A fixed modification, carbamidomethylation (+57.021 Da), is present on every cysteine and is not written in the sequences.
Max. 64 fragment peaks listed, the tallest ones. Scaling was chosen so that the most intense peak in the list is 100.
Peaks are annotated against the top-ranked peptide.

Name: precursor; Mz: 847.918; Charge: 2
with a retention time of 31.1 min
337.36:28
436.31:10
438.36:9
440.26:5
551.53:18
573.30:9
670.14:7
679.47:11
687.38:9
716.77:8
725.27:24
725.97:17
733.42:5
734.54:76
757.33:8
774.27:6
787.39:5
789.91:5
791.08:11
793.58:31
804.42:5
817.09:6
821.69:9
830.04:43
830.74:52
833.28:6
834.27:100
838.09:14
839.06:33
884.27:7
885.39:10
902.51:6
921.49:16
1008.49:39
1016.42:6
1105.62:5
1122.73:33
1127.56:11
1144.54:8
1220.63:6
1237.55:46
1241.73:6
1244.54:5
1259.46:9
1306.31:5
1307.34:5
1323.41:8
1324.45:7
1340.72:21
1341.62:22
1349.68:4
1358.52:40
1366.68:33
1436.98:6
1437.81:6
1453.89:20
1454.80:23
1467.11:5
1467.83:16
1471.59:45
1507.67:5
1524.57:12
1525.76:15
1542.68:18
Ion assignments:
ion	m/z
y_13^2	734.54
y_11	1237.55
b_13	1471.59
b_12	1358.52
y_9	1008.49
y_12	1366.68
precursor-H2O^2	839.06
y_10	1122.73
y_7	793.58
y_3	337.36
b_13-NH3	1454.80
b_12-NH3	1341.62
b_12-H2O	1340.72
y_5	551.53
b_14	1542.68
y_8	921.49
y_13	1467.83
b_14-NH3	1525.76
b_14-H2O	1524.57
y_14^2	791.08
b_10-NH3	1127.56
y_6	679.47
b_8-NH3	885.39
y_4	436.31
b_6	687.38
b_5	573.30
b_11	1259.46
b_7-NH3	757.33
b_10	1144.54
b_8-H2O	884.27
b_6-NH3	670.14
b_7	774.27
b_8	902.51
y_11-NH3	1220.63
b_9	1016.42
y_10-NH3	1105.62
b_4-H2O	440.26
y_12-NH3	1349.68
Sequence: NLTEDNSQNQDVIAK(+6)
Probability correct: 99%
Chemical formula: C62[13C]6H113N21O29 | Theoretical neutral mass: 1693.8214 Da | Intensity explained: 65% | Cleavages seen: 14 of 14 | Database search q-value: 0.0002 | From protein: Ataxin-10 (Atxn10, P28658) | Position in protein: 424-438

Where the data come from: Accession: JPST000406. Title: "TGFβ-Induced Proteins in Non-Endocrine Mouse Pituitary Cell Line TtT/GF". Material from Mus musculus was analysed. Cleavage enzyme: trypsin. Acquisition instrument: LTQ Orbitrap. Fragment masses are of low resolution, good to about 0.5 m/z.